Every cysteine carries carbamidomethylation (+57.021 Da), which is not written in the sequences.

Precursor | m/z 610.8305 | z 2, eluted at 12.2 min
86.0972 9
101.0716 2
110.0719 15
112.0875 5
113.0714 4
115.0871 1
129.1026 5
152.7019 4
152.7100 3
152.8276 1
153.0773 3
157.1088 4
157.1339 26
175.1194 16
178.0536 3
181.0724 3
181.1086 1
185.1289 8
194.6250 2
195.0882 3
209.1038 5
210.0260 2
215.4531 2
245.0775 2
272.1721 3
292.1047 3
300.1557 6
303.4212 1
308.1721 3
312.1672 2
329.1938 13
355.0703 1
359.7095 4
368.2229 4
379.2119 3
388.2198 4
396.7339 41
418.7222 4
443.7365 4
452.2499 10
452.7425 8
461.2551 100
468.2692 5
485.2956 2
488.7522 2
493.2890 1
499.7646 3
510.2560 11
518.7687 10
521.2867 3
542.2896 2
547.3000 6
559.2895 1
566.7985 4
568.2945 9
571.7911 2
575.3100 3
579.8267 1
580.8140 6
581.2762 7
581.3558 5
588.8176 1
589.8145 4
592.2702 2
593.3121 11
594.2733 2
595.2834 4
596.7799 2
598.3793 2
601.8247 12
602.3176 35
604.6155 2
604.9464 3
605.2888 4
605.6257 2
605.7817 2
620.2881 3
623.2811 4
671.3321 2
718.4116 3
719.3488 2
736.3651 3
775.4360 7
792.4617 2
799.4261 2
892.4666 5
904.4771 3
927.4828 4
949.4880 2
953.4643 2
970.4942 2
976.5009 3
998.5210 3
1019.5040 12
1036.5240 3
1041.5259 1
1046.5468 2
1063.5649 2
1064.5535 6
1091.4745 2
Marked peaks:
y1 175.1194
y2 272.1721
y3 329.1938
y4 485.2956
y5 598.3793
y6^2 368.2229
y7 792.4617
y7^2 396.7339
y8^2 461.2551
y9 1036.5240
y9^2 518.7687
y10^2 575.3100
b2 185.1289
b3 300.1557
b6 623.2811
b7 736.3651
b8 892.4666
b9 949.4880
b10 1046.5468
y1-H2O 157.1088
y3-NH3 312.1672
y4-NH3 468.2692
y5-NH3 581.3558
y6-NH3 718.4116
y6-NH3^2 359.7095
y7-NH3 775.4360
y7-NH3^2 388.2198
y8-NH3 904.4771
y8-H2O^2 452.2499
y8-NH3^2 452.7425
y9-NH3 1019.5040
y9-NH3^2 510.2560
y10-NH3^2 566.7985
a2 157.1339
a6 595.2834
p-H2O^2 601.8247
p-NH3^2 602.3176
internal GH 195.0882
internal DE 245.0775
internal GHL 308.1721
immonium L/I 86.0972
immonium H 110.0719
immonium R-NH3 112.0875
Candidate: AIDEGHLRGPR
Est. probability: 99%
Other contenders: nothing close
Modified residues: none
Elemental formula: C51H85N19O16
Precursor error: +3.5 ppm
Bonds covered: 10 of 10
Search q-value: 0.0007
Precursor neutral mass: 1219.646 Da
Residues the ladder does not order: none

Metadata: The sample was prepared from Candidatus Nitrospira inopinata. Peptides were generated by digestion with trypsin. Recorded with HCD fragmentation (instrument: Q Exactive HF).